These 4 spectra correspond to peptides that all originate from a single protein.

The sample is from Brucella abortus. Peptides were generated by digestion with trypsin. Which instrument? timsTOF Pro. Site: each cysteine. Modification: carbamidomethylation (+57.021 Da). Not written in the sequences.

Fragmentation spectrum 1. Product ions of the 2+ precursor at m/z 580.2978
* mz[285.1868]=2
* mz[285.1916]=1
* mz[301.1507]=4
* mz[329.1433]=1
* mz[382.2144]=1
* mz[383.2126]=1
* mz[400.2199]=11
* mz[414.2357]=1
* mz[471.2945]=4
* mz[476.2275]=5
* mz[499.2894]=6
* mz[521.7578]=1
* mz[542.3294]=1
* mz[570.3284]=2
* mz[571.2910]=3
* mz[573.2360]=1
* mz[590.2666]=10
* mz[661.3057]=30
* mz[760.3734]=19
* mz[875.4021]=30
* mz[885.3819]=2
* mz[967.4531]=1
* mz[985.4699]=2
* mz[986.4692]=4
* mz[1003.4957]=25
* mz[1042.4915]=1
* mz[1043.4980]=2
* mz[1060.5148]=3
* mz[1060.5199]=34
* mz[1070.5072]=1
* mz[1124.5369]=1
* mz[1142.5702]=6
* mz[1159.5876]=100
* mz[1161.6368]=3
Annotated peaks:
285.1916 → b3+
301.1507 → internal-GKD
382.2144 → b4-H2O+
400.2199 → b4+
414.2357 → internal-KDVA
471.2945 → a5+
476.2275 → y3+
499.2894 → b5+
521.7578 → y9-H2O++
542.3294 → a6+
570.3284 → b6+
571.2910 → p-H2O++
573.2360 → y4-NH3+
590.2666 → y4+
661.3057 → y5+
760.3734 → y6+
875.4021 → y7+
967.4531 → b9-H2O+
985.4699 → b9+
986.4692 → y8-NH3+
1003.4957 → y8+
1042.4915 → y9-H2O+
1043.4980 → y9-NH3+
1060.5148 → y9+
1159.5876 → p+
Candidate: VGKDVANWDR, very strong, 99%

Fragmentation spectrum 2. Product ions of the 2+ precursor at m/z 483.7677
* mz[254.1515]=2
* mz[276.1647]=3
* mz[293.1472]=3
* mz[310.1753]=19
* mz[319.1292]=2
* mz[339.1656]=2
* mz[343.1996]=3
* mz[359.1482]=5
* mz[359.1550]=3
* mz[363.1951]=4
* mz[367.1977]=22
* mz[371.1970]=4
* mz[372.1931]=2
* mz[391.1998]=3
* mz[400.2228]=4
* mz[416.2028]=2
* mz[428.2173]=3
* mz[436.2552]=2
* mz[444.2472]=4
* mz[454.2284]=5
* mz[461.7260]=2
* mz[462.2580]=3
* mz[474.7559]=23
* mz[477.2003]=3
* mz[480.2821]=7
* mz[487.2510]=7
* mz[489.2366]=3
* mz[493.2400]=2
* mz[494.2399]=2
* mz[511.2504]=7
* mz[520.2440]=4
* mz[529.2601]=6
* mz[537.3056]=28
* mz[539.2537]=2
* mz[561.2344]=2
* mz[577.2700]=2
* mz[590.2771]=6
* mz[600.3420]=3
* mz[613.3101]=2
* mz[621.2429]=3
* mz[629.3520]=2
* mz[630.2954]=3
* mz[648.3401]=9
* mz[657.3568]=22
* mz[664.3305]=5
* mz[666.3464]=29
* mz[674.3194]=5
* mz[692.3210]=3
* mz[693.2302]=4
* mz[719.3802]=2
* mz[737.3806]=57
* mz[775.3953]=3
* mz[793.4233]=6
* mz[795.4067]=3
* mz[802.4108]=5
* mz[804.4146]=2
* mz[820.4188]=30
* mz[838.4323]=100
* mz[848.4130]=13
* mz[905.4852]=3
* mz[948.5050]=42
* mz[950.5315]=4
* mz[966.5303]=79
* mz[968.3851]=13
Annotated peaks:
293.1472 → y2-NH3+
310.1753 → y2+
359.1550 → internal-TAEG
367.1977 → y3+
391.1998 → internal-GLGY
474.7559 → p-H2O++
480.2821 → y4+
487.2510 → b5+
537.3056 → y5+
600.3420 → b6+
648.3401 → y6-H2O+
657.3568 → b7+
666.3464 → y6+
719.3802 → y7-H2O+
737.3806 → y7+
802.4108 → b8-H2O+
820.4188 → b8+
838.4323 → y8+
966.5303 → p+
Candidate: KTAEGLGYK, very strong, 99%

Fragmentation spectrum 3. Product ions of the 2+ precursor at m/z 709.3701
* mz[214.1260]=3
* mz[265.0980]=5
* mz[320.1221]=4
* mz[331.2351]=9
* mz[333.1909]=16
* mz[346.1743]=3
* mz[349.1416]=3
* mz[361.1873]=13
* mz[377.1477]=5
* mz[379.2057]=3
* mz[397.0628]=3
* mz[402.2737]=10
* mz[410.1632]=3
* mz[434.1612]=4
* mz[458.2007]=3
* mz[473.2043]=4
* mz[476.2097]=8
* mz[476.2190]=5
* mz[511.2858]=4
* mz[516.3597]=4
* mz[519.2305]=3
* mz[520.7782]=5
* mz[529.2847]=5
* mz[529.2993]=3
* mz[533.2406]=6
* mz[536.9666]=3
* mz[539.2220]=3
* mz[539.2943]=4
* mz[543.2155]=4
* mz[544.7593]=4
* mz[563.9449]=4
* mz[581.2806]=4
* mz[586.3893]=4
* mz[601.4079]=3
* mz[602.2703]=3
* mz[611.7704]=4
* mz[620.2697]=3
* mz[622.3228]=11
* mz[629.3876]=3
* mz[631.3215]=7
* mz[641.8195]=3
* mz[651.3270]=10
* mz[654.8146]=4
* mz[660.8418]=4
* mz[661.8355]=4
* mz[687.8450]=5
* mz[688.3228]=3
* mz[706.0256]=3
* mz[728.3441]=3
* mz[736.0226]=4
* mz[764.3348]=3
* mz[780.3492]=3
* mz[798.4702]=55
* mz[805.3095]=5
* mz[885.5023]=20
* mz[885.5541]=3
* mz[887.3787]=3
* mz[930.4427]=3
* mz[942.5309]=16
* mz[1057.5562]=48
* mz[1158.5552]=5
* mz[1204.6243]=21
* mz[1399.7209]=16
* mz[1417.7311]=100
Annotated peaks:
331.2351 → y3+
333.1909 → a4+
361.1873 → b4+
377.1477 → internal-GGFD
402.2737 → y4+
458.2007 → b5-H2O+
476.2097 → b5+
529.2847 → y11++
533.2406 → b6+
586.3893 → y6+
620.2697 → b7+
622.3228 → y13-H2O++
631.3215 → y13++
651.3270 → y14-NH3++
798.4702 → y8+
885.5023 → y9+
942.5309 → y10+
1057.5562 → y11+
1158.5552 → b13+
1204.6243 → y12+
1417.7311 → p+
Candidate: VGGFDGSPDAIAAIK, very strong, 99%

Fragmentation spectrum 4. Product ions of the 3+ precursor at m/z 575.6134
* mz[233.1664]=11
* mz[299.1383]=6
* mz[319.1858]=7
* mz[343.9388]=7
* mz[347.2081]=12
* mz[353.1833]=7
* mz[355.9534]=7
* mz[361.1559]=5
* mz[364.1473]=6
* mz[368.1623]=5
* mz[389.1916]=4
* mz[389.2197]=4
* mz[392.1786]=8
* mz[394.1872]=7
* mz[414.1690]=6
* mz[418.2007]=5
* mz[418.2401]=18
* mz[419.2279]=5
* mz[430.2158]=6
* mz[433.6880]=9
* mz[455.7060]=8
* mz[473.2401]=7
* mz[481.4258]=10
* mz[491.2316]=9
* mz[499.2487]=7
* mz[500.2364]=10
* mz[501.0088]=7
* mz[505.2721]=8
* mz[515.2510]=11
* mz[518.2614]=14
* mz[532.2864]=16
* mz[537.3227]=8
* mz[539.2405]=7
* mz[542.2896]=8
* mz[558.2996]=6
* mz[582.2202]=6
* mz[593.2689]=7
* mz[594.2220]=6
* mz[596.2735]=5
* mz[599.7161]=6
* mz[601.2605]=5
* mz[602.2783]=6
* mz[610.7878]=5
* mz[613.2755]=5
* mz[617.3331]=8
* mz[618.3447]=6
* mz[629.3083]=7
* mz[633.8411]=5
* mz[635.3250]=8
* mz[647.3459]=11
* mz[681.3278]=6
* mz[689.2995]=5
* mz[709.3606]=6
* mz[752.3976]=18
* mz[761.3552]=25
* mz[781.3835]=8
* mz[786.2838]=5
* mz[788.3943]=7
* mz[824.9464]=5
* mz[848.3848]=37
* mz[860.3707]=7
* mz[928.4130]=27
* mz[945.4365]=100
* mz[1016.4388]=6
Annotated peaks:
347.2081 → y3+
389.2197 → internal-LFGA
392.1786 → b3+
418.2401 → y4+
500.2364 → y10-NH3++
505.2721 → b4+
515.2510 → y5-NH3+
532.2864 → y5+
602.2783 → y12-NH3++
610.7878 → y12++
629.3083 → y6-NH3+
709.3606 → b6+
761.3552 → y7+
781.3835 → y15++
848.3848 → y8+
928.4130 → y9-NH3+
945.4365 → y9+
Candidate: YVELFGAPSDNNAATR, very strong, 99%

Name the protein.
RbsB-2, ribose ABC transporter, periplasmic D-ribose-binding protein (rbsB-2, Q578Y0).

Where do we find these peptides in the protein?
KTAEGLGYK (50-58), YVELFGAPSDNNAATR (152-167), VGKDVANWDR (184-193), VGGFDGSPDAIAAIK (239-253).

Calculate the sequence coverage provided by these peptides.
Sequence coverage is 16% (50 of 315 residues).